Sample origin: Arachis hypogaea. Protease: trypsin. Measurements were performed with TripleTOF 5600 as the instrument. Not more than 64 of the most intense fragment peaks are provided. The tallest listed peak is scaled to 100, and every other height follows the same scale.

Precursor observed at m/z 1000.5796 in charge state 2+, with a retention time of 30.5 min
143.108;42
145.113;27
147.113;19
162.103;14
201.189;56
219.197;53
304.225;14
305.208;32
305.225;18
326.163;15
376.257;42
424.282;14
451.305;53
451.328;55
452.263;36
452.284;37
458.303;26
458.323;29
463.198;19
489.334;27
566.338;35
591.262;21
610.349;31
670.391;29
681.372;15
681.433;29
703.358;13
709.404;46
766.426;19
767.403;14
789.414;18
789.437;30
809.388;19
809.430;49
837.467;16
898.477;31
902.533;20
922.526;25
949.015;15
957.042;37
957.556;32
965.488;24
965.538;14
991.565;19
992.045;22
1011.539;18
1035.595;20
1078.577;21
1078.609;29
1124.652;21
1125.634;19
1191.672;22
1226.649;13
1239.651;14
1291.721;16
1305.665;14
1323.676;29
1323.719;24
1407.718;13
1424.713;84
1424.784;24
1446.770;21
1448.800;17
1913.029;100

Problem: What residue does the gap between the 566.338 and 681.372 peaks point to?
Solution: Gap 115.034: aspartate (D), residue mass 115.027.

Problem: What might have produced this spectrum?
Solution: (itraq8)-FTGVGAQILGADDK(itraq8) - 99%

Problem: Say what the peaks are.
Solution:
ion	m/z
y2	566.338
y3	681.372
y5	809.430
y6	922.526
y7	1035.595
y10	1291.721
b1	452.284
b3	610.349
b5	766.426
b6	837.467
b7	965.538
b8	1078.609
a1	424.282
parent-H2O++	991.565
parent-NH3++	992.045

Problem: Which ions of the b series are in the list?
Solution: b1, b3, b5, b6, b7 and b8.

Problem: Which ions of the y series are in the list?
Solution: y2, y3, y5, y6, y7 and y10.

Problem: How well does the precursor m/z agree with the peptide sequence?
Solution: The m/z should be 1000.5673 in theory, so the error is +12.3 ppm.

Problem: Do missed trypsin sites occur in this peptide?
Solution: No, none.